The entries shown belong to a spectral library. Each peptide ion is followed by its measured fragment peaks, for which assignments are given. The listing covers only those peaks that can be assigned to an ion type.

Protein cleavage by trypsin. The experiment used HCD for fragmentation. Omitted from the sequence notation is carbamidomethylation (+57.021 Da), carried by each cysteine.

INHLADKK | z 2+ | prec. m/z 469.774
110.0717 34 immonium H
129.1019 100 y1-H2O
130.0859 50 y1-NH3
147.1126 43 y1
211.1091 17 b2-NH3
251.1499 21 int HL
252.1082 21 int NH
275.2064 62 y2
356.2101 40 y6 2+
365.1937 56 b3
404.7167 22 y7-NH3 2+
413.2302 22 y7 2+
413.7334 24 y7 2+ M+1
437.2134 28 int HLAD
461.2681 36 y4
478.2770 20 b4
549.3079 16 b5
574.3568 36 y5
664.3470 19 b6
711.4177 29 y6
825.4479 15 y7
Posterior probability: 99%

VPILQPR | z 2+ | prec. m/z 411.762
169.1342 18 a2
175.1198 15 y1
183.1487 59 int PI-CO
197.1281 20 b2
211.1445 19 int PI
255.1435 16 y2-NH3
272.1702 19 y2
362.2280 42 y6 2+
400.2300 15 y3
513.3126 100 y4
626.3972 69 y5
723.4520 32 y6
Posterior probability: 99%

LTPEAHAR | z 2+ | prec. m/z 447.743
102.0553 3 immonium E
110.0713 25 immonium H
175.1185 15 y1
187.1440 40 a2
197.1280 8 b2-H2O
199.1076 22 int TP
215.1392 16 b2
227.1018 14 int PE
227.6303 5 y4 2+
246.1563 5 y2
283.1458 4 y5-H2O 2+
298.1388 3 int PEA
332.1624 3 y6-NH3 2+
340.6772 100 y6 2+
383.2164 10 y3
391.2008 7 y7 2+
409.1860 3 int EAHA
437.2263 4 y4-NH3
454.2514 54 y4
583.2946 44 y5
663.3209 7 y6-NH3
680.3463 82 y6
781.3941 3 y7
Posterior probability: 99%